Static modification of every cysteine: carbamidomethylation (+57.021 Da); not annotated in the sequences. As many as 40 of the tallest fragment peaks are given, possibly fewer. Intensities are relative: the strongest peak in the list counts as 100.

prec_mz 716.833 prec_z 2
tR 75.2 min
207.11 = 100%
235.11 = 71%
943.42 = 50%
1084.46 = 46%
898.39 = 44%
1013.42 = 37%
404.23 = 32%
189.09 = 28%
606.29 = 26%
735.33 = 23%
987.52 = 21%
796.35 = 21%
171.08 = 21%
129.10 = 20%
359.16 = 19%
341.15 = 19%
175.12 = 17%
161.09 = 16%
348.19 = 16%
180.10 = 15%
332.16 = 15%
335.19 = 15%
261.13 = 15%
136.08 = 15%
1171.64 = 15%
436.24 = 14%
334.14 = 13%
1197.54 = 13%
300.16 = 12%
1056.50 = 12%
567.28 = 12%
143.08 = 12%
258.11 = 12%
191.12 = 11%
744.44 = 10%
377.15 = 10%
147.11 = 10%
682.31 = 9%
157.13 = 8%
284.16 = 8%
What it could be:
1) STSTIFNDMTSTK - 99%
Elemental formula: C59H97N15O24S
Intensity explained: 30%
From protein: Organic solvent tolerance-like N-terminal domain-containing protein (HMPREF0397_0632, D5RBP7)
Protein's organism: Fusobacterium nucleatum
Stretches of unproven order: S1-T2, S3-T4, S11-T12
Explained peaks: 129.10 -> y1-H2O+; 147.11 -> y1+; 161.09 -> a2+; 171.08 -> b2-H2O+; 189.09 -> b2+; 258.11 -> b3-H2O+; 335.19 -> y3+; 359.16 -> b4-H2O+; 377.15 -> internal-FND; 436.24 -> y4+; 567.28 -> y5+; 682.31 -> y6+; 796.35 -> y7+; 943.42 -> y8+; 1056.50 -> y9+

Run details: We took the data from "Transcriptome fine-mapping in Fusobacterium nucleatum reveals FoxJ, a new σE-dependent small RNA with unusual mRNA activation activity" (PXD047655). Sample source (organism): Fusobacterium nucleatum subsp. nucleatum ATCC 23726. Recorded for this sample: strain: ATCC 23726; material: cells; genome: NZ_CP028109.1. The digest was prepared with trypsin. Peptides were fragmented with HCD and the spectra were recorded on Orbitrap Fusion.